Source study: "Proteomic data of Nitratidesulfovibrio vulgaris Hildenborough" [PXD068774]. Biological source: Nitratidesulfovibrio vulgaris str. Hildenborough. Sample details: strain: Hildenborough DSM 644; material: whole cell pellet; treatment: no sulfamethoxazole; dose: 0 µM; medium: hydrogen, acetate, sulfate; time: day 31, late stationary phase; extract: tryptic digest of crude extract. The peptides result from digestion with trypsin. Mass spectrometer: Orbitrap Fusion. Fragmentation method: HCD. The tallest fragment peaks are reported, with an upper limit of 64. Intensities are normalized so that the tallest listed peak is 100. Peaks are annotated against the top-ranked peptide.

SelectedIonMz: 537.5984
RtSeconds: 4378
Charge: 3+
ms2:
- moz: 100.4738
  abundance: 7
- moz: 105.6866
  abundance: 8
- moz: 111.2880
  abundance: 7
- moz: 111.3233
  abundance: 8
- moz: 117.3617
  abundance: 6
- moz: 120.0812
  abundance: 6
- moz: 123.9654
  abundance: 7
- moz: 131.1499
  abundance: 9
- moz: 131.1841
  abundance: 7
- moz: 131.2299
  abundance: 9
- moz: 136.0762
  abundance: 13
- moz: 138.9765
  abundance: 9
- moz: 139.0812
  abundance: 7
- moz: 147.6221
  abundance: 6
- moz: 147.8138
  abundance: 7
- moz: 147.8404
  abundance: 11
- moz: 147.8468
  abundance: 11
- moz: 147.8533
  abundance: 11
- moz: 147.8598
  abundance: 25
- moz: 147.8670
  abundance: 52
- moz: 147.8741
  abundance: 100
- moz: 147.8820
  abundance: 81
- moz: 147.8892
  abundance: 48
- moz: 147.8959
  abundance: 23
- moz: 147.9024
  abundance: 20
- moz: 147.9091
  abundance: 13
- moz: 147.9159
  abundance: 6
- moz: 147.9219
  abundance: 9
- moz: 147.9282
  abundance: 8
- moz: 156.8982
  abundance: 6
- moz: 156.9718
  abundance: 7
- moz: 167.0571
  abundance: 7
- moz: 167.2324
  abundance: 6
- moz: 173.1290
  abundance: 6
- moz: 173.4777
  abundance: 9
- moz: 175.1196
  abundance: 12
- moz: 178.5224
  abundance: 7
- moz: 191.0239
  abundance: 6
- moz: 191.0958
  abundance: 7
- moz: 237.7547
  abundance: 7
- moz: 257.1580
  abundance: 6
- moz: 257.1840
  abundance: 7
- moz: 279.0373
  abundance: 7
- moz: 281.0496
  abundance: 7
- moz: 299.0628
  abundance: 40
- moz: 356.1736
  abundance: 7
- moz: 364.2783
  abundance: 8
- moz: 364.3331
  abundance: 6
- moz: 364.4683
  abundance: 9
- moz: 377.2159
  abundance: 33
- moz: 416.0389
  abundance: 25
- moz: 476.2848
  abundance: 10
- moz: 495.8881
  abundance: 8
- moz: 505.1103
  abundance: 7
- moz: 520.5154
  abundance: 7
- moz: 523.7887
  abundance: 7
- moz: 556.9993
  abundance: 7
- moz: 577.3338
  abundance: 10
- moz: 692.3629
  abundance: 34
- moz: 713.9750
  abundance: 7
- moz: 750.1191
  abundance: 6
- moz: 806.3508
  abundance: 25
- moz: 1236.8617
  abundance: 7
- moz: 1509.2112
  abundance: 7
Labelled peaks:
  175.1196 y1+
  377.2159 y3+
  476.2848 y4+
  577.3338 y5+
  692.3629 y6+
  356.1736 b3+
  806.3508 b7+
  120.0812 imm. F
  136.0762 imm. Y
Sequence: AFHETYGLDTVTTR, probability 0.99
Chemical formula: C71H107N19O24 | Theoretical neutral mass: 1609.7736 Da | Matched intensity: 16% | Bonds covered: 7 of 13 | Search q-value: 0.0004 | Protein: dTDP-glucose 4,6-dehydratase (rfbB, Q72CB9) | Measured neutral mass: 1609.773 Da | Residues whose order the peaks leave open: A1-H3, E4-G7